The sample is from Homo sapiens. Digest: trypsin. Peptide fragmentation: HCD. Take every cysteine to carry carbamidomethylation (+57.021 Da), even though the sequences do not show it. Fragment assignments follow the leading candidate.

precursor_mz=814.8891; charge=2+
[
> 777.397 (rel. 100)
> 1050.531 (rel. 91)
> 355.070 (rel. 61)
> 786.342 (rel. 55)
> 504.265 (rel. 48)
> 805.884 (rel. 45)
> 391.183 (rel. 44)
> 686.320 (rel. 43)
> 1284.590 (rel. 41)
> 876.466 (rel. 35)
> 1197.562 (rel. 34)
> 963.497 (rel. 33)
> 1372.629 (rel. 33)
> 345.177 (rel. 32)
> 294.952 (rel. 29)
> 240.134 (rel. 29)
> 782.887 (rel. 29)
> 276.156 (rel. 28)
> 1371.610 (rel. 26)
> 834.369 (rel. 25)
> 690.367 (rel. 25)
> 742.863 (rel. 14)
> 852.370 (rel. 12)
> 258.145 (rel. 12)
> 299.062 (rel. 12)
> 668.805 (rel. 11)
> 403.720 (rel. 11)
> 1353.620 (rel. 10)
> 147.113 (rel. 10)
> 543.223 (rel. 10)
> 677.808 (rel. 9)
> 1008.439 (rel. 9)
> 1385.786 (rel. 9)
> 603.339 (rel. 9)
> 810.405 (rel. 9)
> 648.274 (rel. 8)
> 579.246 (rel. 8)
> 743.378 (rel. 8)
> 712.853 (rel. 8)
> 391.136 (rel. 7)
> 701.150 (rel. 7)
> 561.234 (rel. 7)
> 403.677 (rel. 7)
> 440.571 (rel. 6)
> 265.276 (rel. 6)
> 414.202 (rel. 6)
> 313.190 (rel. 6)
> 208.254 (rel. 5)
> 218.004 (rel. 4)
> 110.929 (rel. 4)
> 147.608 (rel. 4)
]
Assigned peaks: y1 +K at 147.113, y2 +E at 276.156, y3 +D at 391.183, y4 +L at 504.265, y5 +V at 603.339, y6 +S at 690.367, y7 +S at 777.397, y8 +V at 876.466, y9 +S at 963.497, y10 +S at 1050.531, y11 +M[Oxidation] at 1197.562, y12 +S at 1284.590, y13²⁺ +S at 686.320, y14²⁺ +I at 742.863, b3 +GSI at 258.145, b4 +S at 345.177, b6 +SM[Oxidation] at 579.246, b9 +SSV at 852.370, b14 at 1353.620, y13-NH3²⁺ at 677.808, b3-H2O at 240.134, b5-H2O at 414.202, b6-H2O at 561.234, b7-H2O at 648.274, b9-H2O at 834.369, b11-H2O at 1008.439, parent-CH4SO²⁺ at 782.887, parent-H2O²⁺ at 805.884
Matches:
1. GSISSM[Oxidation]SSVSSVLDEK, probability 0.99
Mods: oxidation on M6
Monoisotopic mass: 1627.7611 Da
Mass error: +1.6 ppm
Intensity explained: 70%
Protein: Rabenosyn-5 (RBSN, Q9H1K0)
Protein's organism: Homo sapiens
Order taken from the database: G1-S2